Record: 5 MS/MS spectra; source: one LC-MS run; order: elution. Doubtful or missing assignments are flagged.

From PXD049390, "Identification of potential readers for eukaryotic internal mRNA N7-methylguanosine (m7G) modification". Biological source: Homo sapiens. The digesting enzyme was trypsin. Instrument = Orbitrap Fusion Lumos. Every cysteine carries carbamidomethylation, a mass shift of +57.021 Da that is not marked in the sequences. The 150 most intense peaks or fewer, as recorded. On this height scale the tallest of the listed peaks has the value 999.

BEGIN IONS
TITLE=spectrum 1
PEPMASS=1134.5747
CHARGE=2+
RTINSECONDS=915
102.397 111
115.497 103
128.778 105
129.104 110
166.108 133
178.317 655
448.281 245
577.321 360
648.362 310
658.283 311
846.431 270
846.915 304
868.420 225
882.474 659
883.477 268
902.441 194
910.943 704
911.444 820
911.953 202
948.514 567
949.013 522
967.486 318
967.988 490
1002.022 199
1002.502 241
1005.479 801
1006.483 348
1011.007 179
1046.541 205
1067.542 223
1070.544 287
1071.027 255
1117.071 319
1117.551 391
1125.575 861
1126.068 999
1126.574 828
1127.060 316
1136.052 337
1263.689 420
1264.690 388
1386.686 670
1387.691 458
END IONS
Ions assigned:
1126.068 precursor-H2O++ isotope
1125.575 precursor-H2O++
1126.574 precursor-H2O++ 2nd isotope
911.444 b16++ isotope
1005.479 b8
910.943 b16++
1386.686 b12
882.474 y8
948.514 y17++
949.013 y17++ isotope
967.988 b17++ isotope
1387.691 b12 isotope
1263.689 y12
1264.690 y12 isotope
577.321 y5
1006.483 b8 isotope
967.486 b17++
658.283 b5
648.362 y6
846.431 b15++
883.477 y8 isotope
448.281 y4
868.420 b7
911.953 b16++ 2nd isotope
1011.007 b18++
129.104 y1-H2O
Peptide matches:
1. EQDQ[+0.9840]RPLHPVANPHAEISTK (prob. 95%)
Modified residues: deamidation on Q4
Mass error: +2.4 ppm

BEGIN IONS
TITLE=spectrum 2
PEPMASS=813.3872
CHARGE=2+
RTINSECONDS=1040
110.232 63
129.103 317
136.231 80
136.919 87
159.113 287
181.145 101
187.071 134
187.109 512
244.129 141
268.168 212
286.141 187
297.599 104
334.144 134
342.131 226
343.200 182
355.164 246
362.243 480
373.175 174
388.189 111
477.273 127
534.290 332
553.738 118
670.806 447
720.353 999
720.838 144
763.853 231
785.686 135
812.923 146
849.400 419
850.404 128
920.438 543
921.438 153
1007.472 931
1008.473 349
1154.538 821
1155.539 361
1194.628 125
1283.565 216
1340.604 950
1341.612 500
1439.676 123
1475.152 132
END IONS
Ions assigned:
720.353 y7
1340.604 y13
1007.472 y10
1154.538 y11
920.438 y9
187.109 b2
1341.612 y13 isotope
362.243 y3
670.806 y13++
849.400 y8
1155.539 y11 isotope
1008.473 y10 isotope
534.290 y5
129.103 y1-H2O
159.113 a2
763.853 y15++
268.168 b3-H2O
286.141 int. VGE
343.200 b4
373.175 int. SVGE
921.438 y9 isotope
244.129 int. SVG
334.144 int. GEF
187.071 int. GE
850.404 y8 isotope
477.273 y4
1439.676 y14
Peptide matches:
1. VSVGEFSAEGEGN[+0.9840]SKK (prob. 99%)
Modified residues: deamidation on N13
Mass error: +1.1 ppm

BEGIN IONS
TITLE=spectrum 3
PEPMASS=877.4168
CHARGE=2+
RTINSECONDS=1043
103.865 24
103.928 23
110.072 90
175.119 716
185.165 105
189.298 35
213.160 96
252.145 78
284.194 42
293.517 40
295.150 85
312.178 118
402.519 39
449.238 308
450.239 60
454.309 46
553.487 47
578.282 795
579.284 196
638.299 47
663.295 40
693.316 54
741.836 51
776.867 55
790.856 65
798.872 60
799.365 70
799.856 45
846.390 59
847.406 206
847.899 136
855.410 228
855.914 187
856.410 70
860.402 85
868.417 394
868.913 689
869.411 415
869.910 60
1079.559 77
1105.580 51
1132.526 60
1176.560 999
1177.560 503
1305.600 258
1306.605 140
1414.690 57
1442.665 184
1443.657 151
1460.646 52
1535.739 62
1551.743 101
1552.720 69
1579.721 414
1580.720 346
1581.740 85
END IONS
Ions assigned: none
Peptide matches: not identified

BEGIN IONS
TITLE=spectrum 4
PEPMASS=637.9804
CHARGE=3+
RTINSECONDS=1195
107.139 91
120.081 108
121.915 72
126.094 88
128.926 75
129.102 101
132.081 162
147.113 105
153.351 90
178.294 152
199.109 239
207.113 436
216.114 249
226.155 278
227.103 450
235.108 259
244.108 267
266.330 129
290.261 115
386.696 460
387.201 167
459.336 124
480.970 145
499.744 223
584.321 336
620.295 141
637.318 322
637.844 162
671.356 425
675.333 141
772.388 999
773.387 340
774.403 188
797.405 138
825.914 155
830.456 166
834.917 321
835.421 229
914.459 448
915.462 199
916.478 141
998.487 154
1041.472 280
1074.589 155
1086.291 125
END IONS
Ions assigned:
772.388 y7
386.696 y7++
227.103 int. PE
914.459 b9
773.387 y7 isotope
834.917 y16++
226.155 y2-H2O
244.108 b2
216.114 a2
199.109 int. PT
835.421 y16++ isotope
499.744 y9++
915.462 b9 isotope
387.201 y7++ isotope
825.914 y16-H2O++
998.487 y9
675.333 y6
120.081 imm. F
147.113 y1
129.102 y1-H2O
Peptide matches:
1. GWSGPKPGFPEPTNN[+0.9840]TPK (prob. 45%)
2. GWSGPKPGFPEPTN[+0.9840]NTPK (prob. 40%)
3. anything else (prob. 15%)
Localization is not certain.

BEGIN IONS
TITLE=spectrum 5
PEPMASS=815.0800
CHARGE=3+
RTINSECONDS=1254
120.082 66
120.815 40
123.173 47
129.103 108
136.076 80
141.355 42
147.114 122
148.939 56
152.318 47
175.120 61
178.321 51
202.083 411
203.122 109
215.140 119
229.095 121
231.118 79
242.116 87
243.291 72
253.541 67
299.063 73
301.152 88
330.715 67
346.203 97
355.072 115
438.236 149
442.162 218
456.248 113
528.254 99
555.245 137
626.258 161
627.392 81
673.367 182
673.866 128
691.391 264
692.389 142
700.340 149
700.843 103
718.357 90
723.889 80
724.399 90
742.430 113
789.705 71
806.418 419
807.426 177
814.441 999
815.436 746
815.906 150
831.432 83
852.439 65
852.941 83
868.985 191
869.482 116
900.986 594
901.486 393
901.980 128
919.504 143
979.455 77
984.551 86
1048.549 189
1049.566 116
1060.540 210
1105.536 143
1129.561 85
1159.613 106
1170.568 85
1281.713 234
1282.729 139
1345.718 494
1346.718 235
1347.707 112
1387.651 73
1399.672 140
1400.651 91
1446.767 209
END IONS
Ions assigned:
900.986 y17++
1345.718 y12
806.418 y7
202.083 b2
901.486 y17++ isotope
691.391 y6
1346.718 y12 isotope
1281.713 y12-CH4SO
1446.767 y13
868.985 y17-CH4SO++
1048.549 y9
673.367 y12++
807.426 y7 isotope
626.258 b6-NH3
919.504 y8
692.389 y6 isotope
901.980 y17++ 2nd isotope
673.866 y12++ isotope
229.095 int. NN
215.140 int. IT
869.482 y17-CH4SO++ isotope
456.248 int. PGSIT
346.203 y6++
301.152 b3
242.116 int. PGS
984.551 y9-CH4SO
627.392 y6-CH4SO
723.889 y13++
979.455 b10-H2O
175.120 y1
Peptide matches:
1. SNVNNNPGSITPTVELN[+0.9840]GLAM[+15.9949]KR (prob. 99%)
Modified residues: deamidation on N17 and oxidation on M21
Mass error: +0.4 ppm